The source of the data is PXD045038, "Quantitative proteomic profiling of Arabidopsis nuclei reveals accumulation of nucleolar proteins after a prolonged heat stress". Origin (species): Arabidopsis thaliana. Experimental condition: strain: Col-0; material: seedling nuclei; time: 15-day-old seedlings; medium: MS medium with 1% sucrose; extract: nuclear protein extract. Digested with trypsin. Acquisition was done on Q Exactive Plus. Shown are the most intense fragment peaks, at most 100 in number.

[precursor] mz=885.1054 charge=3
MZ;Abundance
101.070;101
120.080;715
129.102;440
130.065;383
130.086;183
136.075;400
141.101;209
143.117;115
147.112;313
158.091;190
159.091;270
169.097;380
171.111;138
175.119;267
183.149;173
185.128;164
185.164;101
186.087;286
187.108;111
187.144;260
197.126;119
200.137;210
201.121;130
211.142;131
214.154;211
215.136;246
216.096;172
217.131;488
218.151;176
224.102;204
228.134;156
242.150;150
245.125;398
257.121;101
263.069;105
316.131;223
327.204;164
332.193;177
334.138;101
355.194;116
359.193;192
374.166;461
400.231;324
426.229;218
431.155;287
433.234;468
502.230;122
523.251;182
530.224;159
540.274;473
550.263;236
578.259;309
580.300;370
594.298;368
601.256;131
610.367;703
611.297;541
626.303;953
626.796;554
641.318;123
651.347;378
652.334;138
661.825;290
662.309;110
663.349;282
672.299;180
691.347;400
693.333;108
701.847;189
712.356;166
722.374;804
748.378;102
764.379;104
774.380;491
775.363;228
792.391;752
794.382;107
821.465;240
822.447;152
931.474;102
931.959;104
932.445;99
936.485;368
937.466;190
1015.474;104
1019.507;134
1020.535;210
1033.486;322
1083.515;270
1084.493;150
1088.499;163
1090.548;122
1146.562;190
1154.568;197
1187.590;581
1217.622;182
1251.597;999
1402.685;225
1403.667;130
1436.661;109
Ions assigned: 147.11 [y_1 +K]; 218.15 [y_2 +A]; 332.19 [y_3 +N]; 433.23 [y_4 +T]; 580.30 [y_5 +F]; 651.35 [y_6 +A]; 722.37 [y_7 +A]; 821.47 [y_8 +V]; 936.49 [y_9 +D]; 1083.52 [y_10 +M[Oxidation]]; 1154.57 [y_11 +A]; 1251.60 [y_12 +P]; 626.30 [y_12++]; 661.83 [y_13++ +A]; 1436.66 [y_14 +N]; 931.47 [y_19++]; 245.13 [b_2 +PF]; 374.17 [b_3 +E]; 578.26 [b_5 +GF]; 691.35 [b_6 +L]; 792.39 [b_7 +T]; 1033.49 [b_10 +PSG]; 1146.56 [b_11 +L]; 1217.62 [b_12 +A]; 1402.69 [b_14 +NA]; 129.10 [y_1-H2O]; 130.09 [y_1-NH3]; 200.14 [y_2-H2O]; 201.12 [y_2-NH3]; 1019.51 [y_10-CH4SO]; 1090.55 [y_11-CH4SO]; 774.38 [b_7-H2O]; 1015.47 [b_10-H2O]; 217.13 [a_2]; 550.26 [a_5]; 663.35 [a_6]; 141.10 [AP-CO internal]; 143.12 [GL-CO internal]; 158.09 [AN-CO internal]; 169.10 [AP internal]; 171.11 [GL internal]; 185.13 [LA internal]; 186.09 [AN internal]; 216.10 [TN internal]; 242.15 [GLA internal]; 263.07 [M[Oxidation]D internal]; 316.13 [PAM[Oxidation] internal]; 334.14 [FEG internal]; 355.19 [PSGL internal]; 530.22 [PAM[Oxidation]DV internal]; 540.27 [PSGLAN internal]; 120.08 [imm F]
Sequence: PFEGFLTPSGLANAPAM[Oxidation]DVAAFTNAK
Confidence: 0.99
Calculated monoisotopic mass: 2652.2894 Da; Precursor mass error: +1.9 ppm; Backbone bonds with an ion: 21 of 25; From protein: 17.6 kDa class I heat shock protein 3 (HSP17.6C, P13853); Protein positions: 26-51; Observed mass: 2652.294 Da; Peptide ends: one end was not made by the enzyme; Stretches of unproven order: P1-F2, G4-F5, P8-G10